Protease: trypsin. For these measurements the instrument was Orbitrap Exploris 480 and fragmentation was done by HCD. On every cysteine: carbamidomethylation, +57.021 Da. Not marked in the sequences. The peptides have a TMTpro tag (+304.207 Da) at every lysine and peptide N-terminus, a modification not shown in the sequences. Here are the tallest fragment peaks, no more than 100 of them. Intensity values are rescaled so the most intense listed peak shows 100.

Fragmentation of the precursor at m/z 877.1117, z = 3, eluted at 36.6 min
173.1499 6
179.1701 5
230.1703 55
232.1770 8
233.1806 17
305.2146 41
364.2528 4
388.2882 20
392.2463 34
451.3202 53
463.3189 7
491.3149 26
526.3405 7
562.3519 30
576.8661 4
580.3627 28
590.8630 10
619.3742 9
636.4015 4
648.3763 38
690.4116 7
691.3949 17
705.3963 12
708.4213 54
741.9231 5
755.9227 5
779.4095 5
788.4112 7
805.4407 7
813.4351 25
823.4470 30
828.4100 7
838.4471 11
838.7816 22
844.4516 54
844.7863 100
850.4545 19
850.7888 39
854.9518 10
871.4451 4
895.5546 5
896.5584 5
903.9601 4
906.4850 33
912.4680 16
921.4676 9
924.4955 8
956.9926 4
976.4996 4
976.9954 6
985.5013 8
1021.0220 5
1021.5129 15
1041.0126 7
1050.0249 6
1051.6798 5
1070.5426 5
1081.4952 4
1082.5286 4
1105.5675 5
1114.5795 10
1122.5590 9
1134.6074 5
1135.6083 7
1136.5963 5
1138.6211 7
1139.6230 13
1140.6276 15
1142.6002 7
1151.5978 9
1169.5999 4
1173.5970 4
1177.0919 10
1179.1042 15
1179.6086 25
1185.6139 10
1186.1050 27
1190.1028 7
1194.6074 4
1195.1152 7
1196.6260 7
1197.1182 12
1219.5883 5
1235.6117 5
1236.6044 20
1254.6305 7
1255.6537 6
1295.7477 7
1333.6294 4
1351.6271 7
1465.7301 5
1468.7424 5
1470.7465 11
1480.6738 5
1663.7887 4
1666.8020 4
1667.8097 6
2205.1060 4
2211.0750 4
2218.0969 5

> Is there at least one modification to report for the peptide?
Yes, the peptide carries phosphorylation on T11.

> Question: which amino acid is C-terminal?
K, lysine.

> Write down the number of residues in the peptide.
15 residues.

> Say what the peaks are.
y1 +K at 451.3202, y2 +E at 580.3627, y3 +Q at 708.4213, y4 +D at 823.4470, b1 +S at 392.2463, b2 +V at 491.3149, b3 +A at 562.3519, b4 +G at 619.3742, b5 +K at 1051.6798, b5 2+ at 526.3405, b6 2+ +E at 590.8630, b7 +D at 1295.7477, b7 2+ at 648.3763, b8 2+ +N at 705.3963, b9 2+ +T at 755.9227, b10 2+ +D at 813.4351, y3-H2O at 690.4116, y3-NH3 at 691.3949, y4-H2O at 805.4407, y5-H3PO4 at 906.4850, y6-H3PO4 at 1021.5129, y7-H3PO4 at 1122.5590, y8-H3PO4 at 1236.6044, y9-H3PO4 at 1351.6271, y10-H3PO4 at 1480.6738, y11-H3PO4 2+ at 956.9926, y12-H3PO4 2+ at 985.5013, y13-H3PO4 2+ at 1021.0220, b11-H3PO4 2+ at 854.9518, b12-H3PO4 2+ at 912.4680, b13-H3PO4 2+ at 976.4996, b14-H3PO4 2+ at 1041.0126, b14-NH3 2+ at 1081.4952, a1 at 364.2528, a2 at 463.3189, p-H3PO4 3+ at 844.4516, cleaved tag at 305.2146, p-H3PO4 3+ 13C at 844.7863, b13-H3PO4 2+ 13C at 976.9954

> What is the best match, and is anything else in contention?
SVAGKEDNTDT(+79.97)DQEK, 99%

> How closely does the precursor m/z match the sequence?
A theoretical m/z of 877.1107 puts the error at +1.2 ppm.